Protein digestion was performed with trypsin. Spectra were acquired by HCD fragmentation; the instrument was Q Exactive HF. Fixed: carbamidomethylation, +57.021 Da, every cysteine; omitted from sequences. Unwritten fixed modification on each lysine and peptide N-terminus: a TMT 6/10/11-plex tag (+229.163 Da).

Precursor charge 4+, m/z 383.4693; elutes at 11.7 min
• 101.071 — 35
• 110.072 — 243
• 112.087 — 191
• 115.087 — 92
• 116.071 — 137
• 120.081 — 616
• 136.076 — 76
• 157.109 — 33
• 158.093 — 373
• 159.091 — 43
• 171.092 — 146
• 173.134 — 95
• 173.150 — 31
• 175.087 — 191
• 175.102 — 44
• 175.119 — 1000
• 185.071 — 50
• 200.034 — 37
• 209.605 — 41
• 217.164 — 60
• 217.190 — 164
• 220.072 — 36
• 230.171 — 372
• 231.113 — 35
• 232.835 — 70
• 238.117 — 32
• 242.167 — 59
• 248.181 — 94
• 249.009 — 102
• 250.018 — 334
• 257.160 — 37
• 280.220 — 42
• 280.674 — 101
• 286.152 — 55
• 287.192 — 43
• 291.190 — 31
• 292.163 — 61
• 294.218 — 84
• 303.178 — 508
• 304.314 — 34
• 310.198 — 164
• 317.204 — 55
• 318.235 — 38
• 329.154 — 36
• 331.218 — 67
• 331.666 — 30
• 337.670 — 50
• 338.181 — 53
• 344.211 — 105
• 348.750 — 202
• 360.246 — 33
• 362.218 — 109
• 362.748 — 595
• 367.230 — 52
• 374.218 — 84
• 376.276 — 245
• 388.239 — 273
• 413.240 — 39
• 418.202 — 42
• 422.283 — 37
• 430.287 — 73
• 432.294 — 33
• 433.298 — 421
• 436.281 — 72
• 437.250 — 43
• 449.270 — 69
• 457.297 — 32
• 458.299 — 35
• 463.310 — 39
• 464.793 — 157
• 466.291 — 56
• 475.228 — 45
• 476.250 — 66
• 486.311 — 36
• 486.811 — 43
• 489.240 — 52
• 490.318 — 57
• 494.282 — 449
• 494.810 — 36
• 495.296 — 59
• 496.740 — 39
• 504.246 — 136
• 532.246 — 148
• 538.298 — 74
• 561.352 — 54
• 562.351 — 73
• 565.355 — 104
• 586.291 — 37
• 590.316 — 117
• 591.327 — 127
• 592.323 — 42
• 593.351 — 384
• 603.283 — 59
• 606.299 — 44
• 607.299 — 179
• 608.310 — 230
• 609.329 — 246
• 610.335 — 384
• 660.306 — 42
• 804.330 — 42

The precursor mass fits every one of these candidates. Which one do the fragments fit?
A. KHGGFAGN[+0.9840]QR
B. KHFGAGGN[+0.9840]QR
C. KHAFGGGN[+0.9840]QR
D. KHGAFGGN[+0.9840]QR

KHFGAGGN[+0.9840]QR, labeled B.

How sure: 0.98
Ions assigned: imm Q = 101.071, imm H = 110.072, imm R-NH3 = 112.087, imm F = 120.081, y(1)-H2O = 157.109, y(1)-NH3 = 158.093, y(1) = 175.119, y(3)++ = 209.605, tag ion = 230.171, y(4)++ = 238.117, b(2)+++ = 242.167, y(2)-NH3 = 286.152, b(3)+++ = 291.190, b(1)++ = 294.218, y(2) = 303.178, b(4)+++ = 310.198, b(2)++ = 362.748, y(3) = 418.202, b(3)++ = 436.281, b(4)++ = 464.793, y(4) = 475.228, y(5) = 532.246, y(6) = 603.283, y(7) = 660.306